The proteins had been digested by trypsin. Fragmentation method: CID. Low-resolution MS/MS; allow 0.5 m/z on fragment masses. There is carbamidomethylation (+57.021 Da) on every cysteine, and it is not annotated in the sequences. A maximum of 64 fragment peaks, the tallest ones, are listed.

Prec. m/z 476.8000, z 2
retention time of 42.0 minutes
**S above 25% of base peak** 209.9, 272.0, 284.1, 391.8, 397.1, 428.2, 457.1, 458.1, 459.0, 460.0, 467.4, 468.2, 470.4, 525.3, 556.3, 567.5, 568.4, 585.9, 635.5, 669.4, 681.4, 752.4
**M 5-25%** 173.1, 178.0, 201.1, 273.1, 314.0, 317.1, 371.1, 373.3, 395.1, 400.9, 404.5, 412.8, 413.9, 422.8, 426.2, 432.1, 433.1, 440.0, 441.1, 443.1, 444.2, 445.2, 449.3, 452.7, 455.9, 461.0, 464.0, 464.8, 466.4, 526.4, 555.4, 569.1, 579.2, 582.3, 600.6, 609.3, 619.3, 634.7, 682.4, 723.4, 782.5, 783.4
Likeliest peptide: AVLLQGVPR
Confidence in the match: 0.99
Alternatives: nothing close
Modifications: none | Monoisotopic mass: 951.5866 Da | Error: -1.2 ppm | Explained intensity: 38% | Bonds covered: 6 of 8 | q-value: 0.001 | Residues the ladder does not order: A1-V2, P8-R9
Marked peaks: y2 at 272.0, y3 at 371.1, y4 at 428.2, y5 at 556.3, y6 at 669.4, y7 at 782.5, y7^2 at 391.8, b3 at 284.1, b4 at 397.1, b5 at 525.3, b6 at 582.3, b7 at 681.4, parent-18^2 at 467.4, b5 iso1 at 526.4, b7 iso1 at 682.4, y7 iso1 at 783.4